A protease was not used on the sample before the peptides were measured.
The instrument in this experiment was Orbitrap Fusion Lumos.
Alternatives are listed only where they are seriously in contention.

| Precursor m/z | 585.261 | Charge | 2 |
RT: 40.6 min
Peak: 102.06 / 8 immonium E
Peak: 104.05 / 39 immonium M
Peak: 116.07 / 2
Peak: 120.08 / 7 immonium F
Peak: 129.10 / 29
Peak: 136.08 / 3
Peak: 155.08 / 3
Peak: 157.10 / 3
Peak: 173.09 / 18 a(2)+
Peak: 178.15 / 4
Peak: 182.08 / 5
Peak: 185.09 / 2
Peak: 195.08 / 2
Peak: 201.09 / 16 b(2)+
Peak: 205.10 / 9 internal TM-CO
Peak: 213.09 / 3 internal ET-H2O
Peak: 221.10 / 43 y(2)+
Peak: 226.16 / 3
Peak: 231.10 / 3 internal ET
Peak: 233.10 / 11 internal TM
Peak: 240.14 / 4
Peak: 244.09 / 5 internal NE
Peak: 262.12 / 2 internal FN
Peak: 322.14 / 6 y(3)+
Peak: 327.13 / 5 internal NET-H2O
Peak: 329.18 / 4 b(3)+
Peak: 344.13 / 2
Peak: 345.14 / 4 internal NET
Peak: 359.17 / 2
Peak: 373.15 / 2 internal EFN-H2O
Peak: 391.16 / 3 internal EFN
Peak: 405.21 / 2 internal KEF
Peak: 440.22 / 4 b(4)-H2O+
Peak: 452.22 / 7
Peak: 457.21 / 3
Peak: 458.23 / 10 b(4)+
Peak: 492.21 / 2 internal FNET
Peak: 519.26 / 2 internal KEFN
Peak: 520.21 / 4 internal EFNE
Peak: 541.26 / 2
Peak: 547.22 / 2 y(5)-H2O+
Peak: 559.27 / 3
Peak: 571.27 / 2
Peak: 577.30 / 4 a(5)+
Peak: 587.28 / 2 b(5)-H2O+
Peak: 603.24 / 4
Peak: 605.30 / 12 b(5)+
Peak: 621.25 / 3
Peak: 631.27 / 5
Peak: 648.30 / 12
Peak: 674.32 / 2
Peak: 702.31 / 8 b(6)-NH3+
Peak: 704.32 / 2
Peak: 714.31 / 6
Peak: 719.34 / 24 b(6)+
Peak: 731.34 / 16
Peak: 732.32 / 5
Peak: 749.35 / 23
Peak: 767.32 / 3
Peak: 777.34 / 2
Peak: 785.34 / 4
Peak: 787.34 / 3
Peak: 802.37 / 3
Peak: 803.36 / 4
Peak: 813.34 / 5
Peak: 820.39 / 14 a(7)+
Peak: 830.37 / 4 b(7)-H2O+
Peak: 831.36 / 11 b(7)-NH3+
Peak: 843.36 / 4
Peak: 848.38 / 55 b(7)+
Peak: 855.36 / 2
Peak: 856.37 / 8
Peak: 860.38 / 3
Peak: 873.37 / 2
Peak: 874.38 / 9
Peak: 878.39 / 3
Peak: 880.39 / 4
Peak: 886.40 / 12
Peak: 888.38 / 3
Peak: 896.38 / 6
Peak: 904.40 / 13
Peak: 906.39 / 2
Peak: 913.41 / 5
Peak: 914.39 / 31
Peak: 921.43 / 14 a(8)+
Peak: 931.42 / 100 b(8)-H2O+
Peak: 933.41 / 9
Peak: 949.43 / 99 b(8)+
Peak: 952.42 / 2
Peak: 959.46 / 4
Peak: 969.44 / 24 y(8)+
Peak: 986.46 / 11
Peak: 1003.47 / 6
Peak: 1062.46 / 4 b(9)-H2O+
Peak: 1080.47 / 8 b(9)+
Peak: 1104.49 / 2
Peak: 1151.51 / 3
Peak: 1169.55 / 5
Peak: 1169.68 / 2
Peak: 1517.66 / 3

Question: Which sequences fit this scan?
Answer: AEKEFNETMA - 0.99

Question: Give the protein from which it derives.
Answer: Lysine-specific demethylase 4A (KDM4A, O75164), residues 653 to 662.

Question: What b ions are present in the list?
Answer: b2, b3, b4, b5, b6, b7, b8 and b9.

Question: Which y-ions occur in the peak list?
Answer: y2, y3 and y8.

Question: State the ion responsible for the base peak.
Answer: The ion b(8)-H2O+ gives the peak at m/z 931.42; it corresponds to the first 8 residues (AEKEFNET), charge 1+ after loss of water.